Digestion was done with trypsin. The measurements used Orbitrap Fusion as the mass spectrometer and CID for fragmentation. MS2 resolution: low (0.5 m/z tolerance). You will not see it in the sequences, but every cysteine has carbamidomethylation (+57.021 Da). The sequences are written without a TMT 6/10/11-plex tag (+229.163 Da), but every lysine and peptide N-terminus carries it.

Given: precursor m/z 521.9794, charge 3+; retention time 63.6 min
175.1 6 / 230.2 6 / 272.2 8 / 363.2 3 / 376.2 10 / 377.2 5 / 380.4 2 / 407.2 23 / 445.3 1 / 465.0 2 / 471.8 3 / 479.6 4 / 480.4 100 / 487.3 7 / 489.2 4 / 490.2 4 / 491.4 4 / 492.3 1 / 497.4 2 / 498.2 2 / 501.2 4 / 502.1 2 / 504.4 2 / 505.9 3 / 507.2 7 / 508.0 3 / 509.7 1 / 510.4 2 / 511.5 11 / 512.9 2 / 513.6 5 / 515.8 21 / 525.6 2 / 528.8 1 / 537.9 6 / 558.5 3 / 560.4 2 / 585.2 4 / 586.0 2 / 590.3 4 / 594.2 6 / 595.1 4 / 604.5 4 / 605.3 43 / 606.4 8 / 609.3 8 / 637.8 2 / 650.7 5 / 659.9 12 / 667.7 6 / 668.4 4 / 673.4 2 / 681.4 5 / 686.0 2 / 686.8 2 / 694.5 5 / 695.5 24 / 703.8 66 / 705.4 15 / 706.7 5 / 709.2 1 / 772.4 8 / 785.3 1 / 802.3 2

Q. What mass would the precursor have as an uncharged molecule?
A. 1562.916 Da; that is (m/z − 1.00728) times 3.

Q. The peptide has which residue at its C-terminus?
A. Arginine (R)

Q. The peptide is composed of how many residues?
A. Length: 10 residues.

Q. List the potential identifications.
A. FIDSKPATAR
P(correct): 0.98

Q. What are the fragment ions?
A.
* 175.1 = y1
* 480.4 = y7++
* 537.9 = y8++
* 605.3 = b3
* 659.9 = b8++
* 695.5 = b9++
* 606.4 = b3 iso1